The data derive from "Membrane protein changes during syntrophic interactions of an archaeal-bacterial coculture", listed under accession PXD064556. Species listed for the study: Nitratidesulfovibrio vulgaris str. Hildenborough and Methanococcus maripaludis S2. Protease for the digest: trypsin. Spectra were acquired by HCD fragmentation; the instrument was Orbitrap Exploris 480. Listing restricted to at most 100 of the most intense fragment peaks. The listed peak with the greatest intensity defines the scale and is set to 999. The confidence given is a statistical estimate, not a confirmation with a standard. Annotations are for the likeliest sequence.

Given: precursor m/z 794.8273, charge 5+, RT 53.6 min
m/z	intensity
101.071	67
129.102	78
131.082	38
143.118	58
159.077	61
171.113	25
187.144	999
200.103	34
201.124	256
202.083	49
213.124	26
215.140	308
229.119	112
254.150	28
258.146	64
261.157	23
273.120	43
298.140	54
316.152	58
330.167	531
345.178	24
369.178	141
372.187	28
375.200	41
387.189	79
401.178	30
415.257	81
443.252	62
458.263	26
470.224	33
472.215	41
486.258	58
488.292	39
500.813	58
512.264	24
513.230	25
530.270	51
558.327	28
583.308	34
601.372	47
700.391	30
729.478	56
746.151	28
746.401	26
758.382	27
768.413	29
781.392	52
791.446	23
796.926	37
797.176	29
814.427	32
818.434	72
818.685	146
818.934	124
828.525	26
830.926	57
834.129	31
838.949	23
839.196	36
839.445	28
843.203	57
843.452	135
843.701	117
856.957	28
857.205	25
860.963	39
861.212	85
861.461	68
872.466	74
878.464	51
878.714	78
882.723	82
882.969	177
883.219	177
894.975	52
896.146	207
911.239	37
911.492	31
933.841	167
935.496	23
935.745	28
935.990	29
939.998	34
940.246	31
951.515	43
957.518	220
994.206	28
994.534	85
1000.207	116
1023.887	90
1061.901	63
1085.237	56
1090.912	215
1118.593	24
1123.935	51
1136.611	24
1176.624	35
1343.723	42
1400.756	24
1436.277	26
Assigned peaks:
187.144: a_2
330.167: b_3
215.140: b_2
201.124: internal-IS
957.518: y_27+++
1090.912: y_31+++
896.146: y_25+++
933.841: y_26+++
1000.207: y_28+++
229.119: internal-LD
1023.887: y_29+++
415.257: a_4
387.189: internal-DISA
129.102: y_1-H2O
872.466: y_24+++
101.071: imm(Q)
258.146: internal-EK
1061.901: y_30+++
443.252: b_4
159.077: internal-SA
500.813: y_10++
486.258: internal-EVEK
143.118: internal-AV-CO
316.152: internal-DIS
830.926: y_16++
298.140: internal-DIS-H2O
894.975: y_17++
781.392: y_15++
202.083: internal-SN
601.372: y_6
951.515: y_18++
273.120: internal-SNA
1343.723: y_25++
375.200: y_4
131.082: y_3++
1176.624: y_34+++
200.103: internal-AQ
583.308: b_6-H2O
834.129: y_23+++
401.178: internal-SNAQ
700.391: b_7
558.327: y_11++
372.187: internal-AVSN
171.113: internal-AV
345.178: internal-SAVS
261.157: y_3
Putative IDs:
  TLDISAVSNAQAIADEVEKILKVSEDDDTAVKIINGGK (firm, 99%)
PTMs: none | Formula: C170H289N45O63 | Calculated monoisotopic mass: 3969.0794 Da | Intensity explained: 64% | Cleavages seen: 21 of 37 | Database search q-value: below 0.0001 | Organism: Methanococcus maripaludis | Residues the ladder does not order: T1-L2, S5-V7, E16-I20, S24-D27, T29-K32, G36-K38